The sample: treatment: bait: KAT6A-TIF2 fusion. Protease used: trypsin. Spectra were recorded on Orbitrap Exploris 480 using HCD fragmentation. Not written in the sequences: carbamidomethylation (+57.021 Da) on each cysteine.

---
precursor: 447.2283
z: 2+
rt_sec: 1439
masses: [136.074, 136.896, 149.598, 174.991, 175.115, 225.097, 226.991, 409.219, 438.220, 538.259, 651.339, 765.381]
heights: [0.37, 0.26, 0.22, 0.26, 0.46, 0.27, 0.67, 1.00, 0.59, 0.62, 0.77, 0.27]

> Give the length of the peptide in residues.
7 residues.

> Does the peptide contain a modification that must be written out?
No, there is none to report.

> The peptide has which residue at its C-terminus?
R (arginine).

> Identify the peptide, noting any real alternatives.
QNLEAYR 0.99

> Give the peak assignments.
* 136.07 = immonium Y
* 225.10 = b2-H2O
* 409.22 = y3
* 438.22 = prec-H2O++
* 538.26 = y4
* 651.34 = y5
* 765.38 = y6

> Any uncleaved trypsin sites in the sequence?
Zero.

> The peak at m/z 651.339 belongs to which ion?
m/z 651.339 is labelled y5, which refers to the last 5 residues (LEAYR), charge 1+.

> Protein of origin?
Peregrin (BRPF1, P55201), residues 680 to 686.

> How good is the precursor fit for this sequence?
Calc. m/z 447.2274, error +2.0 ppm.